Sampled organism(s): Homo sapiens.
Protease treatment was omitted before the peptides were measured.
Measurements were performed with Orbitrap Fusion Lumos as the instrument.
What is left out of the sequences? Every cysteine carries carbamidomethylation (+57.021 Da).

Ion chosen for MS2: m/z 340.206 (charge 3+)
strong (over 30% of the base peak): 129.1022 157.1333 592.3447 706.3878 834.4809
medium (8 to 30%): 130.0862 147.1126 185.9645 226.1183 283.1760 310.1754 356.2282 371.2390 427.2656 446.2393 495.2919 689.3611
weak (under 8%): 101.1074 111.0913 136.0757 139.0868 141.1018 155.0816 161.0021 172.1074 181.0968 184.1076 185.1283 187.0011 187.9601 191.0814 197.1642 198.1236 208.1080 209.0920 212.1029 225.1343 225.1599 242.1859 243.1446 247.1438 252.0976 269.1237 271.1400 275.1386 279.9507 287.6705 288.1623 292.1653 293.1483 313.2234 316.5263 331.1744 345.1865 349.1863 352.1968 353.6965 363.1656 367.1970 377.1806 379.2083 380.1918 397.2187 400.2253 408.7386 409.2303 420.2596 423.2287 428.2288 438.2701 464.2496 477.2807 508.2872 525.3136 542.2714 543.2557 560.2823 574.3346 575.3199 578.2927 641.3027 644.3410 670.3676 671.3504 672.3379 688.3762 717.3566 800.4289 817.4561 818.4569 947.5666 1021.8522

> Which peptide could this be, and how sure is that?
1. ALKNPGKYK, 99%

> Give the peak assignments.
[(147.1126, "y1"), (310.1754, "y2"), (438.2701, "y3"), (495.2919, "y4"), (592.3447, "y5"), (706.3878, "y6"), (353.6965, "y6 2+"), (834.4809, "y7"), (947.5666, "y8"), (316.5263, "y8 3+"), (185.1283, "b2"), (313.2234, "b3"), (427.2656, "b4"), (129.1022, "y1-H2O"), (130.0862, "y1-NH3"), (292.1653, "y2-H2O"), (293.1483, "y2-NH3"), (420.2596, "y3-H2O"), (477.2807, "y4-H2O"), (575.3199, "y5-NH3"), (288.1623, "y5-NH3 2+"), (689.3611, "y6-NH3"), (345.1865, "y6-NH3 2+"), (817.4561, "y7-NH3"), (409.2303, "y7-NH3 2+"), (157.1333, "a2"), (155.0816, "int PG"), (184.1076, "int NP-CO"), (212.1029, "int NP"), (242.1859, "int LK"), (243.1446, "int KN"), (269.1237, "int NPG"), (283.1760, "int PGK"), (349.1863, "int GKY"), (356.2282, "int LKN"), (397.2187, "int KNPG"), (446.2393, "int PGKY"), (101.1074, "immonium K"), (136.0757, "immonium Y")]